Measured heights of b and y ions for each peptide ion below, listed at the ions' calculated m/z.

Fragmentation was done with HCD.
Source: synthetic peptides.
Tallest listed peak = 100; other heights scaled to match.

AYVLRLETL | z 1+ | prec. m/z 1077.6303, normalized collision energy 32
235.1077 | 62.2 (b2)
334.1761 | 100.0 (b3)
447.2602 | 22.2 (b4)
603.3613 | 71.1 (b5)
631.3774 | 17.8 (y5)
716.4454 | 8.9 (b6)
744.4614 | 11.1 (y6)
845.4880 | 84.4 (b7)
946.5356 | 24.4 (b8)

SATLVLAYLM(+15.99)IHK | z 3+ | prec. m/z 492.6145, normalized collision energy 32
147.1128 | 29.0 (y1)
159.0764 | 57.0 (b2)
260.1241 | 23.0 (b3)
284.1717 | 34.0 (y2)
397.2558 | 16.0 (y3)
410.7229 | 18.0 (y6²⁺)
446.2415 | 24.0 (y7²⁺)
502.7835 | 44.0 (y8²⁺)
544.2912 | 45.0 (y4)
552.3177 | 17.0 (y9²⁺)
608.8597 | 9.0 (y10²⁺)
657.3752 | 52.0 (y5)
820.4386 | 73.0 (y6)
891.4757 | 100.0 (y7)
1004.5598 | 55.0 (y8)
1103.6282 | 12.0 (y9)

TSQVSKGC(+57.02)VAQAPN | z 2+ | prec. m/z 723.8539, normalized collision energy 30
133.0608 | 4.0 (y1)
189.0870 | 1.0 (b2)
230.1135 | 100.0 (y2)
301.1506 | 20.0 (y3)
317.1456 | 4.0 (b3)
416.2140 | 3.0 (b4)
429.2092 | 2.0 (y4)
509.7529 | 2.0 (b10²⁺)
573.7822 | 3.0 (b11²⁺)
609.3008 | 3.0 (b12²⁺)
631.3409 | 2.0 (b6)
848.3931 | 4.0 (b8)
947.4615 | 5.0 (b9)
1018.4986 | 6.0 (b10)
1031.4939 | 3.0 (y10)
1130.5623 | 2.0 (y11)
1146.5571 | 7.0 (b11)
1217.5942 | 20.0 (b12)

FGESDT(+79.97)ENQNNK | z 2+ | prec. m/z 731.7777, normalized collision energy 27
147.1128 | 25.0 (y1)
205.0972 | 100.0 (b2)
261.1557 | 44.0 (y2)
334.1397 | 86.0 (b3)
375.1987 | 53.0 (y3)
421.1718 | 24.0 (b4)
503.2572 | 29.0 (y4)
536.1987 | 51.0 (b5)
565.2115 | 27.0 (y9²⁺)
617.3002 | 84.0 (y5)
629.7328 | 18.0 (y10²⁺)
658.2435 | 23.0 (y11²⁺)
746.3428 | 61.0 (y6)
927.3568 | 35.0 (y7)
1042.3837 | 29.0 (y8)
1129.4158 | 89.0 (y9)

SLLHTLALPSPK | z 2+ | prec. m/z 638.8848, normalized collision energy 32
147.1128 | 9.0 (y1)
201.1234 | 47.0 (b2)
244.1656 | 97.0 (y2)
314.2074 | 5.0 (b3)
331.1976 | 13.0 (y3)
428.2504 | 62.0 (y4)
451.2664 | 29.0 (b4)
473.7896 | 17.0 (b9²⁺)
482.2847 | 100.0 (y9²⁺)
538.8268 | 33.0 (y10²⁺)
541.3344 | 17.0 (y5)
552.3140 | 24.0 (b5)
595.3688 | 4.0 (y11²⁺)
612.3715 | 28.0 (y6)
665.3981 | 12.0 (b6)
725.4556 | 39.0 (y7)
736.4352 | 32.0 (b7)
826.5033 | 83.0 (y8)
849.5193 | 29.0 (b8)
946.5720 | 3.0 (b9)
963.5622 | 41.0 (y9)
1033.6040 | 7.0 (b10)
1076.6462 | 9.0 (y10)

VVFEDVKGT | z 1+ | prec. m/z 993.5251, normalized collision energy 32
199.1441 | 56.0 (b2)
305.1819 | 81.0 (y3)
346.2125 | 30.0 (b3)
404.2504 | 23.0 (y4)
475.2551 | 16.0 (b4)
519.2773 | 10.0 (y5)
590.2820 | 100.0 (b5)
648.3199 | 6.0 (y6)
689.3505 | 13.0 (b6)
795.3883 | 10.0 (y7)
817.4454 | 2.0 (b7)
874.4669 | 19.0 (b8)
894.4567 | 2.0 (y8)

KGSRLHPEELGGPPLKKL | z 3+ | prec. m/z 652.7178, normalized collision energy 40
132.1019 | 4.4 (y1)
260.1969 | 57.8 (y2)
340.2036 | 26.7 (b6²⁺)
388.2918 | 17.8 (y3)
388.7299 | 11.1 (b7²⁺)
429.2568 | 13.3 (b4)
453.2512 | 35.6 (b8²⁺)
517.7725 | 46.7 (b9²⁺)
542.3409 | 8.9 (b5)
574.3146 | 8.9 (b10²⁺)
598.4286 | 6.7 (y5)
602.8253 | 11.1 (b11²⁺)
631.3360 | 73.4 (b12²⁺)
679.3998 | 100.0 (b6)
679.8624 | 15.6 (b13²⁺)
695.4814 | 15.6 (y6)
728.3888 | 6.7 (b14²⁺)
776.4526 | 4.4 (b7)
809.5244 | 13.3 (y8)
905.4952 | 6.7 (b8)
922.6084 | 4.4 (y9)
1034.5377 | 11.1 (b9)
1051.6510 | 4.4 (y10)
1204.6433 | 4.4 (b11)
1261.6648 | 13.3 (b12)

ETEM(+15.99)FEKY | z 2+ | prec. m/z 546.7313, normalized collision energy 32
182.0812 | 57.0 (y1)
231.0975 | 20.0 (b2)
310.1761 | 100.0 (y2)
360.1401 | 6.0 (b3)
439.2187 | 6.0 (y3)
507.1755 | 5.0 (b4)
586.2871 | 18.0 (y4)
654.2440 | 3.0 (b5)
733.3225 | 10.0 (y5)

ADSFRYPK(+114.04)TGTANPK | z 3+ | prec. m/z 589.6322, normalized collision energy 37
147.1128 | 16.0 (y1)
187.0713 | 33.0 (b2)
244.1656 | 100.0 (y2)
274.1034 | 7.0 (b3)
358.2085 | 16.0 (y3)
429.2456 | 8.0 (y4)
514.2802 | 12.0 (y9²⁺)
530.2933 | 8.0 (y5)
577.2729 | 34.0 (b5)
587.3148 | 35.0 (y6)
669.8255 | 2.0 (b11²⁺)
673.8624 | 8.0 (y11²⁺)
688.3624 | 45.0 (y7)
740.3362 | 20.0 (b6)
747.3966 | 9.0 (y12²⁺)
790.9126 | 24.0 (y13²⁺)
848.4261 | 12.0 (y14²⁺)
930.5003 | 5.0 (y8)
1027.5531 | 5.0 (y9)
1338.6437 | 11.0 (b11)

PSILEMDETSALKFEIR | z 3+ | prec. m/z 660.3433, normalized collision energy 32
175.1190 | 38.2 (y1)
185.0921 | 75.0 (b2)
288.2030 | 55.3 (y2)
298.1761 | 46.0 (b3)
411.2602 | 13.2 (b4)
417.2456 | 15.8 (y3)
482.2847 | 6.6 (y8²⁺)
532.8086 | 10.5 (y9²⁺)
540.3028 | 14.5 (b5)
564.3140 | 43.4 (y4)
597.3299 | 17.1 (y10²⁺)
654.8433 | 18.4 (y11²⁺)
692.4090 | 36.8 (y5)
720.3636 | 50.0 (y12²⁺)
784.8849 | 85.5 (y13²⁺)
786.3702 | 11.8 (b7)
805.4930 | 23.7 (y6)
841.4269 | 100.0 (y14²⁺)
876.5302 | 23.7 (y7)
897.9689 | 40.8 (y15²⁺)
941.4850 | 73.7 (y16²⁺)
963.5622 | 35.5 (y8)
1064.6099 | 23.7 (y9)
1193.6525 | 5.3 (y10)
1308.6794 | 17.1 (y11)
1439.7198 | 5.3 (y12)

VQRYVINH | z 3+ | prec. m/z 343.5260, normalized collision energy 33
156.0768 | 100.0 (y1)
228.1343 | 2.0 (b2)
270.1197 | 15.0 (y2)
383.2037 | 5.0 (y3)
384.2354 | 7.0 (b3)
401.2219 | 2.0 (y6²⁺)
465.2512 | 8.0 (y7²⁺)
547.2987 | 21.0 (b4)
645.3355 | 2.0 (y5)
646.3671 | 5.0 (b5)